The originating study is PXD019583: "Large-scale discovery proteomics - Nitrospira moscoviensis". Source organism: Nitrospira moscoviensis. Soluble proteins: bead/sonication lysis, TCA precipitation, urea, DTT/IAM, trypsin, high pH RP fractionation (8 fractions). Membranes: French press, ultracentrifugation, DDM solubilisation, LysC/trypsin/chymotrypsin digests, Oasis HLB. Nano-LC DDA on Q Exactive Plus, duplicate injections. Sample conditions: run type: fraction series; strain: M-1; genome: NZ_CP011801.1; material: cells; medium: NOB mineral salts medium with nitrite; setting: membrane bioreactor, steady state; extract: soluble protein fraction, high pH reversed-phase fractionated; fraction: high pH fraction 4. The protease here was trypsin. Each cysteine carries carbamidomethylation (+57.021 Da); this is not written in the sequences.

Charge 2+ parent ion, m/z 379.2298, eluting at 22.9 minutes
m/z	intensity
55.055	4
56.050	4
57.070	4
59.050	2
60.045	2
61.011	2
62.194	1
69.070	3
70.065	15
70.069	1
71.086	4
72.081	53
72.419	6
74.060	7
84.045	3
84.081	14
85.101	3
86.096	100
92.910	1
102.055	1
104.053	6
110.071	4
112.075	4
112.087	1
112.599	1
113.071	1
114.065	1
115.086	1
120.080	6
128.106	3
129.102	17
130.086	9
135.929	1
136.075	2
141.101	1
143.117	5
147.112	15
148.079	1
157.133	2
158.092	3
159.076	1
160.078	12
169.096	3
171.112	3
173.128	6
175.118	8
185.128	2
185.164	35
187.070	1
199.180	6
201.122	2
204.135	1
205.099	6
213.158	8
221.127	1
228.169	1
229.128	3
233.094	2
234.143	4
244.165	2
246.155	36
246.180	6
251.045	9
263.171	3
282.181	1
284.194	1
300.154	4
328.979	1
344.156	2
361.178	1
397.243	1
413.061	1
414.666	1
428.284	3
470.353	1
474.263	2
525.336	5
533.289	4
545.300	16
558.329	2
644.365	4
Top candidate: IVALDAR
How sure: near certain
PTMs: none | Molecular formula: C33H60N10O10 | Intensity explained: 55% | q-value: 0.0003 | Protein: Putative RND efflux system, membrane fusion protein (NITMOv2_0021, A0A0K2G6B4) | Taxon: Nitrospira moscoviensis | Residues the ladder does not order: none
Fragment ions: 86.096 [immonium L/I], 72.081 [immonium V], 246.155 [y2], 185.164 [a2], 545.300 [y5], 213.158 [b2], 175.118 [y1], 143.117 [int VA-28], 644.365 [y6], 300.154 [int ALD], 171.112 [int VA], 229.128 [y2-17], 158.092 [y1-17], 157.133 [int AL-28], 474.263 [y4], 344.156 [y3-17], 185.128 [int AL], 284.194 [b3], 112.087 [immonium R-17], 361.178 [y3], 187.070 [int DA], 159.076 [int DA-28]